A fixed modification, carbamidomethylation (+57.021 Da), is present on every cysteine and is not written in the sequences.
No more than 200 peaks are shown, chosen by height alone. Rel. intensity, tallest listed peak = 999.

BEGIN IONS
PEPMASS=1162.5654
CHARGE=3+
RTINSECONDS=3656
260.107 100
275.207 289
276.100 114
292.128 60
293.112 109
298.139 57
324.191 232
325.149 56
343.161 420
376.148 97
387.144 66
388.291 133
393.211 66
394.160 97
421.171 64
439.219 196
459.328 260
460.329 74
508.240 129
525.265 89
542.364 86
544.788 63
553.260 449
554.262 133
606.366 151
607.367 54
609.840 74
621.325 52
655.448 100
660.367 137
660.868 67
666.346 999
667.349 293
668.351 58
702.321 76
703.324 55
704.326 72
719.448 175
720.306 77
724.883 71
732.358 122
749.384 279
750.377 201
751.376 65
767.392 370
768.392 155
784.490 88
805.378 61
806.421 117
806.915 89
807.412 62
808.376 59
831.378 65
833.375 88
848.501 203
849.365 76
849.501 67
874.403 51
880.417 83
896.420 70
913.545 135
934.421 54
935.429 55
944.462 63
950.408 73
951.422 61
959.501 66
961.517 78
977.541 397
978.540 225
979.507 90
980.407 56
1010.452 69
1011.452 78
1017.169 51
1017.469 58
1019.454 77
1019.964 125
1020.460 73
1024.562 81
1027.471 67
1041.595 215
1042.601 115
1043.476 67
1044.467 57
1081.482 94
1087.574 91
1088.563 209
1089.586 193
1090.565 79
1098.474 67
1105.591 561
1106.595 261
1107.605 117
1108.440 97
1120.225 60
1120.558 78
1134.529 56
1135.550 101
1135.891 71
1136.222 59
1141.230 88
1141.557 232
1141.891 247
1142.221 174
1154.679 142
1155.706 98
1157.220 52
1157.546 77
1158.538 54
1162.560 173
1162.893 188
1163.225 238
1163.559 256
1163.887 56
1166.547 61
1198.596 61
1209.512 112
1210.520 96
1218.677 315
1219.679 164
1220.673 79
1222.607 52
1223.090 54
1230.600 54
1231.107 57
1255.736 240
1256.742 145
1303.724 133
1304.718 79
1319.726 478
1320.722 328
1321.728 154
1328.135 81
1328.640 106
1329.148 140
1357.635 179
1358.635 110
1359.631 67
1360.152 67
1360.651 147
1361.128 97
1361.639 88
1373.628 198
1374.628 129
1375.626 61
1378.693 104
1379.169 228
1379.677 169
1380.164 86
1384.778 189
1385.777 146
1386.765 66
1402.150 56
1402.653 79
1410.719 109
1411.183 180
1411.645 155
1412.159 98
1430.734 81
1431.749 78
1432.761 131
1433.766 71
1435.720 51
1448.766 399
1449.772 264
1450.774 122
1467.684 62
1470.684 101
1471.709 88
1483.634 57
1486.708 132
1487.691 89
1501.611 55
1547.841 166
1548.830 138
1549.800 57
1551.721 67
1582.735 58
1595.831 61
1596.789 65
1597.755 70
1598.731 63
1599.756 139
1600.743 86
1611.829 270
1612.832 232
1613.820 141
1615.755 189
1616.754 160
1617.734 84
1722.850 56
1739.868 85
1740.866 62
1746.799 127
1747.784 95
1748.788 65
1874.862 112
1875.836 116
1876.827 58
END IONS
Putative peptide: [Gln->pyro-Glu]-QVLDNLTM[Oxidation]EKSDLEMQYETLQEELM[Oxidation]ALKK
ID confidence: 0.75
Other possibilities: [Gln->pyro-Glu]-QVLDNLTMEKSDLEM[Oxidation]QYETLQEELM[Oxidation]ALKK (0.25)
Too few site-determining ions to place the modification firmly.
Neutral mass: 3484.674 Da
Annotation, taking the likeliest candidate:
260.107	internal MQ
275.207	y2
292.128	internal QY
293.112	internal YE
324.191	b3
343.161	internal LDN
376.148	internal YET-H2O
388.291	y3
394.160	internal YET
421.171	internal QYE
439.219	b4
459.328	y4
460.329	y4 isotope
525.265	a5
542.364	y5-CH4SO
544.788	y9-NH3^2
553.260	b5
554.262	b5 isotope
606.366	y5
607.367	y5 isotope
609.840	y10^2
655.448	y6-CH4SO
660.367	y11^2
660.868	y11^2 isotope
666.346	b6
667.349	b6 isotope
668.351	b6 2nd isotope
719.448	y6
724.883	y12^2
749.384	b7-H2O
750.377	b7-NH3
751.376	b7-NH3 isotope
767.392	b7
768.392	b7 isotope
784.490	y7-CH4SO
806.421	y13^2
808.376	b14^2
848.501	y7
849.501	y7 isotope
896.420	b8-H2O
977.541	y8
978.540	y8 isotope
1010.452	b17-H2O^2
1019.454	b17^2
1019.964	b17^2 isotope
1020.460	b17^2 2nd isotope
1041.595	y9-CH4SO
1042.601	y9-CH4SO isotope
1043.476	b9
1087.574	y9-H2O
1088.563	y9-NH3
1105.591	y9
1106.595	y9 isotope
1107.605	y9 2nd isotope
1141.230	p-CH4SO^3
1141.557	p-CH4SO^3 isotope
1141.891	p-CH4SO^3 2nd isotope
1142.221	p-CH4SO^3 3rd isotope
1154.679	y10-CH4SO
1162.560	p^3
1162.893	p^3 isotope
1163.225	p^3 2nd isotope
1163.559	p^3 3rd isotope
1218.677	y10
1219.679	y10 isotope
1220.673	y10 2nd isotope
1319.726	y11
1320.722	y11 isotope
1321.728	y11 2nd isotope
1360.152	y22^2
1360.651	y22^2 isotope
1373.628	b12
1374.628	b12 isotope
1375.626	b12 2nd isotope
1402.150	y23-NH3^2
1402.653	y23-NH3^2 isotope
1448.766	y12
1449.772	y12 isotope
1450.774	y12 2nd isotope
1486.708	b13
1547.841	y13-CH4SO
1597.755	b14-H2O
1598.731	b14-NH3
1611.829	y13
1612.832	y13 isotope
1615.755	b14
1616.754	b14 isotope
1722.850	y14-NH3
1739.868	y14
1740.866	y14 isotope
1746.799	b15
1874.862	b16

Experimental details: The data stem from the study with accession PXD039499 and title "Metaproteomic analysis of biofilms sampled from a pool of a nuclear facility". Biofilms were scraped from the walls of a nuclear facility storage pool at four locations. Each sample was analysed once by metaproteomics to identify taxa and compare the functions of the two main genera. Recorded for this sample: organism: biofilm bacterial community (Sphingomonas, Caulobacter, Acidovorax); material: biofilm scraped from pool wall; setting: storage pool for radioactive materials in a nuclear facility. The peptides result from digestion with trypsin. The data come from Q Exactive HF.